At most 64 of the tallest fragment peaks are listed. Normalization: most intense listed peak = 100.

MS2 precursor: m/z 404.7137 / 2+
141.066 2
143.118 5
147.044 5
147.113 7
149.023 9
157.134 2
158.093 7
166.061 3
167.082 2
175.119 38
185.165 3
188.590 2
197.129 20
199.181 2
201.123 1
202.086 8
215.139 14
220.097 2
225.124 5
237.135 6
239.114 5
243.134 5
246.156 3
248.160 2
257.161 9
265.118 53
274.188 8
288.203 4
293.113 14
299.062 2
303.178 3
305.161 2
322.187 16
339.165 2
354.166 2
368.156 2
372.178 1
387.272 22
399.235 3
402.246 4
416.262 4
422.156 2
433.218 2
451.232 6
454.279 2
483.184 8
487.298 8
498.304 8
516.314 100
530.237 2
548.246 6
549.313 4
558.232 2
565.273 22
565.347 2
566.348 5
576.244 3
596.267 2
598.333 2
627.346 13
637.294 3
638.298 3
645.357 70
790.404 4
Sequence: YEVNGVK, 45%; YENIAAK, 15%
Different peptides fit this precursor.
Neutral mass: 807.413 Da
Interpreted peaks (top candidate): 147.113 is y1, 265.118 is a2, 293.113 is b2, 399.235 is y4-H2O, 516.314 is y5, 627.346 is y6-H2O, 645.357 is y6

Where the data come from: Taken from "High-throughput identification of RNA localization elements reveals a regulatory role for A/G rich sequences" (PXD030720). Species of origin: Mus musculus. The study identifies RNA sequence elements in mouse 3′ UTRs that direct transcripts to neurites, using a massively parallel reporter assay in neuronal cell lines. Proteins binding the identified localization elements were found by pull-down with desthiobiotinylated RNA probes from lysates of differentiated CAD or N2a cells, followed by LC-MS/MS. Sample conditions: material: RNA pull-down eluate from differentiated neuronal cell lysate; extract: desthiobiotinylated RNA affinity purification. Digestion of the proteins employed trypsin. Which instrument? Q Exactive HF. Where isotope peaks gave a fragment's charge, it was converted to its singly charged m/z.